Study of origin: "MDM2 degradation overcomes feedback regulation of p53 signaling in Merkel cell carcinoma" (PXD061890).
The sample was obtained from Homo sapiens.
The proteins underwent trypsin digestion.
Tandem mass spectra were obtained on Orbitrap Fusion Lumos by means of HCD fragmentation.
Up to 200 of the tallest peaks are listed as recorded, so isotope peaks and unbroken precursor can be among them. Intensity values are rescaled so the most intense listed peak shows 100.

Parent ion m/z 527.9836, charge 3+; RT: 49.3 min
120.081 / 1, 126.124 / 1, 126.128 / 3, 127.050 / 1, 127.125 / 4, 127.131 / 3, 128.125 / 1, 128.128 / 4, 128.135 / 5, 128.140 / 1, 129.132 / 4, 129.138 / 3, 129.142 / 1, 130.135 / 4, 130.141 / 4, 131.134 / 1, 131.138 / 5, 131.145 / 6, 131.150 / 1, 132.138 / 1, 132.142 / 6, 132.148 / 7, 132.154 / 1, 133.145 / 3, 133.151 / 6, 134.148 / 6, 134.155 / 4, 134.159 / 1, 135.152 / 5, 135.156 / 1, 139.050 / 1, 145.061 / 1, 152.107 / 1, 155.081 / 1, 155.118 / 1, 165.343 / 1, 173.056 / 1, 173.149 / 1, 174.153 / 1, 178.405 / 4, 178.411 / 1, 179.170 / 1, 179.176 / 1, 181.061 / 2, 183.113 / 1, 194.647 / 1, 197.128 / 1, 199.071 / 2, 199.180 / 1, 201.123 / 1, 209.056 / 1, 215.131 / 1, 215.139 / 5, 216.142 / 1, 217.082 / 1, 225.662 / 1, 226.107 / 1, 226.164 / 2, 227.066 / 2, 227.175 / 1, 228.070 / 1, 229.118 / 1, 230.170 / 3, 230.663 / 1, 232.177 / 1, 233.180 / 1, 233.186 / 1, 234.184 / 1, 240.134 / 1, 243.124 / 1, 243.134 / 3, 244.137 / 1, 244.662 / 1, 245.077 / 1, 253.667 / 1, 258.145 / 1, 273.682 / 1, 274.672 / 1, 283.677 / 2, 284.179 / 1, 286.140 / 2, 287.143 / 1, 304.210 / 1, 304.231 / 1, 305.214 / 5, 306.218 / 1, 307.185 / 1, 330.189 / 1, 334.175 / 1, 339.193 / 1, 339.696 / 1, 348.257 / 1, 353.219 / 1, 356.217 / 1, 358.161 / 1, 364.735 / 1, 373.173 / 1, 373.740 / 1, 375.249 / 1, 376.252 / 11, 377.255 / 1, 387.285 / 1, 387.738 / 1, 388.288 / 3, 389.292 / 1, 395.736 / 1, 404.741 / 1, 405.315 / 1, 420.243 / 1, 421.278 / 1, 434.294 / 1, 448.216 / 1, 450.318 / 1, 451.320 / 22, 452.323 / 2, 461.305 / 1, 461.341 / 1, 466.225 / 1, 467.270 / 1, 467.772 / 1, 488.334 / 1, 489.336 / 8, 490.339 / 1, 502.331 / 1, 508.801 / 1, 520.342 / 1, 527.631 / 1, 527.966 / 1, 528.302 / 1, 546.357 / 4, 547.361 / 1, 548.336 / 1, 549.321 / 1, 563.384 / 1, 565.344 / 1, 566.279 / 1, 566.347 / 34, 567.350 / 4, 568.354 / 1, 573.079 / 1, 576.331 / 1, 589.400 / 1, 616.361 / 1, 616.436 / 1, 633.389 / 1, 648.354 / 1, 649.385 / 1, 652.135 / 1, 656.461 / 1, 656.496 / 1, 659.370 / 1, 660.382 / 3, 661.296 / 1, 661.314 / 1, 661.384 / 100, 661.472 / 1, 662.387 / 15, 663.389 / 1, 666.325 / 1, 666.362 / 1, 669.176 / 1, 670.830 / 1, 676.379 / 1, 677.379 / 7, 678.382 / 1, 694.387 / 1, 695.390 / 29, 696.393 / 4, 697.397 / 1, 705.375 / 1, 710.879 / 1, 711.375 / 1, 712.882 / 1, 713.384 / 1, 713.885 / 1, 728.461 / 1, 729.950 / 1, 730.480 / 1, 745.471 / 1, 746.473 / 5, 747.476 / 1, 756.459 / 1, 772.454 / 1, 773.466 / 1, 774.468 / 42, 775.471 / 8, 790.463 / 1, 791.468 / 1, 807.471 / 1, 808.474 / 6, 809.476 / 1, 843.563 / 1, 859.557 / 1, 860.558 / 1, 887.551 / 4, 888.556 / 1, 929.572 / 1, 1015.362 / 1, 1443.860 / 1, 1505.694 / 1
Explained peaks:
y1 +K(+304.21) 451.320
y1^2 226.164
y2 +D 566.347
y2^2 283.677
y3 +E 695.390
y4 +L 808.474
y4^2 404.741
b1 +(+304.21)-A 376.252
b2 +I 489.336
b3 +G 546.357
b4 +D 661.384
b5 +I 774.468
b6 +L 887.551
y1-NH3 434.294
y2-H2O 548.336
y2-NH3 549.321
y2-H2O^2 274.672
y3-H2O 677.379
y3-H2O^2 339.193
y4-H2O 790.463
y4-H2O^2 395.736
b5-H2O 756.459
a1 348.257
a2 461.341
a4 633.389
a5 746.473
a6 859.557
parent^2 791.468
int GD-CO 145.061
int GD 173.056
int IL-CO 199.180
int DI-CO 201.123
int LE-CO 215.139
int ED-CO 217.082
int ED-H2O 227.066
int IL 227.175
int DI 229.118
int LE 243.134
int ED 245.077
int IGD 286.140
int ILE 356.217
int LED 358.161
whole tag 305.214
reporter 126.124
reporter 126.128
reporter 127.125
reporter 127.131
reporter 128.125
reporter 128.128
reporter 128.135
reporter 128.140
reporter 129.132
reporter 129.138
reporter 129.142
reporter 130.135
reporter 130.141
reporter 131.134
reporter 131.138
reporter 131.145
reporter 131.150
reporter 132.138
reporter 132.142
reporter 132.148
reporter 132.154
reporter 133.145
reporter 133.151
reporter 134.148
reporter 134.155
reporter 134.159
reporter 135.152
reporter 135.156
int LE-CO iso1 216.142
int ED-H2O iso1 228.070
int LE iso1 244.137
y2^2 iso1 284.179
int IGD iso1 287.143
whole tag iso1 306.218
y3-H2O^2 iso1 339.696
b1 iso1 377.255
y1 iso1 452.323
b2 iso1 490.339
b3 iso1 547.361
y2 iso1 567.350
y2 iso2 568.354
b4 iso1 662.387
b4 iso2 663.389
y3-H2O iso1 678.382
y3 iso1 696.393
y3 iso2 697.397
a5 iso1 747.476
b5 iso1 775.471
y4 iso1 809.476
a6 iso1 860.558
b6 iso1 888.556
Suggested sequence: (+304.21)-AIGDILEDK(+304.21) - 99%
Elemental formula: C58[13C]14H122N12[15N]4O22; Theoretical neutral mass: 1580.9271 Da; Backbone bonds with an ion: 8 of 8; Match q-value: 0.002; Organism: Homo sapiens; Observed mass: 1580.929 Da; Cleavage: one end was not made by the enzyme; Order taken from the database: none